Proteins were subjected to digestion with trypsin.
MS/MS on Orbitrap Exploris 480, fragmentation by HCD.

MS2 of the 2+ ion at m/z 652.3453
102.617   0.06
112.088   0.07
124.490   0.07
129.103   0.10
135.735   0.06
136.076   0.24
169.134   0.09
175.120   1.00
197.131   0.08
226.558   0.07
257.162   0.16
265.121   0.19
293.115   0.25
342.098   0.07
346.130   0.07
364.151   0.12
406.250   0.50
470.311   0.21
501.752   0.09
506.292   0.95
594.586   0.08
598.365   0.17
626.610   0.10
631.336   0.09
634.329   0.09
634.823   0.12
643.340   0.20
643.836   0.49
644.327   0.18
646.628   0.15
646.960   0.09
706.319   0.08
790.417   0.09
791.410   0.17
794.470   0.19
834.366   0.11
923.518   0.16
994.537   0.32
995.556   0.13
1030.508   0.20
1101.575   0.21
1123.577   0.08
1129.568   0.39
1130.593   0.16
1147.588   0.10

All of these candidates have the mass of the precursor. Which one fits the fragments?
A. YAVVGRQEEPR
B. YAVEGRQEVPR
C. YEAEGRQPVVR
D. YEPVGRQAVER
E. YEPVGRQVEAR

C: YEAEGRQPVVR.

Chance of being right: 99%
Ions assigned: 175.120 y1, 470.311 y4, 598.365 y5, 406.250 y7^2, 506.292 y9^2, 293.115 b2, 364.151 b3, 706.319 b6, 1030.508 b9, 1129.568 b10, 257.162 y2-NH3, 794.470 y7-NH3, 923.518 y8-NH3, 994.537 y9-NH3, 1123.577 y10-NH3, 265.121 a2, 1101.575 a10, 643.340 precursor-H2O^2, 643.836 precursor-NH3^2, 169.134 PV-CO internal, 197.131 PV internal, 112.088 immonium R-NH3, 136.076 immonium Y